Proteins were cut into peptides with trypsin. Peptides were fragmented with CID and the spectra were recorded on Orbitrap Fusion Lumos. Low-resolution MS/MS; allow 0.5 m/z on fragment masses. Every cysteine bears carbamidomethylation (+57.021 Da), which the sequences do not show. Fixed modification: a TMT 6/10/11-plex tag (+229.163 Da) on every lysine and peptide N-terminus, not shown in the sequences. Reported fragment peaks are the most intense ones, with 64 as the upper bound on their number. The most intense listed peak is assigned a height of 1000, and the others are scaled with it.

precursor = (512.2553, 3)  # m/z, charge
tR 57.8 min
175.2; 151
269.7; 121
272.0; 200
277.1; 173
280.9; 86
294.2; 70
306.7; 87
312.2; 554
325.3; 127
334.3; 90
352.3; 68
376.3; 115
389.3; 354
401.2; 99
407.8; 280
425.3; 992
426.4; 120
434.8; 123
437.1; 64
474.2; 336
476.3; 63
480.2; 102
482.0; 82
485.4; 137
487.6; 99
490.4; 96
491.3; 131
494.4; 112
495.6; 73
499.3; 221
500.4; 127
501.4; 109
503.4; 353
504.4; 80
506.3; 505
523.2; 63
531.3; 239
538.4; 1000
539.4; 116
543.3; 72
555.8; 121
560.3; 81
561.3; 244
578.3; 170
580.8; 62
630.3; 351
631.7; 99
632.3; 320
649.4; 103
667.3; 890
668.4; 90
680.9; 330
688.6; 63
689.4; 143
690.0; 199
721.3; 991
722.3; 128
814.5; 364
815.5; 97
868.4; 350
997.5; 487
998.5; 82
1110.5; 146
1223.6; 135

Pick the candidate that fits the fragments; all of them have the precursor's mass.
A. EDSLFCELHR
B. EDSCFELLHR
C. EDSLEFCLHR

B, that is, EDSCFELLHR. Matched b and y ions: 10 for A, 19 for B and 10 for C.

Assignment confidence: 99%
Peaks accounted for: 175.2 -> y1, 269.7 -> y4 2+, 294.2 -> y2-H2O, 312.2 -> y2, 334.3 -> y5 2+, 407.8 -> y6 2+, 425.3 -> y3, 426.4 -> y3 13C, 434.8 -> b5 2+, 474.2 -> b2, 490.4 -> b6-H2O 2+, 499.3 -> b6 2+, 506.3 -> p-H2O 3+, 531.3 -> y8 2+, 538.4 -> y4, 539.4 -> y4 13C, 543.3 -> b3-H2O, 555.8 -> b7 2+, 561.3 -> b3, 649.4 -> y5-H2O, 667.3 -> y5, 668.4 -> y5 13C, 680.9 -> b9 2+, 721.3 -> b4, 722.3 -> b4 13C, 814.5 -> y6, 815.5 -> y6 13C, 868.4 -> b5, 997.5 -> b6, 998.5 -> b6 13C, 1110.5 -> b7, 1223.6 -> b8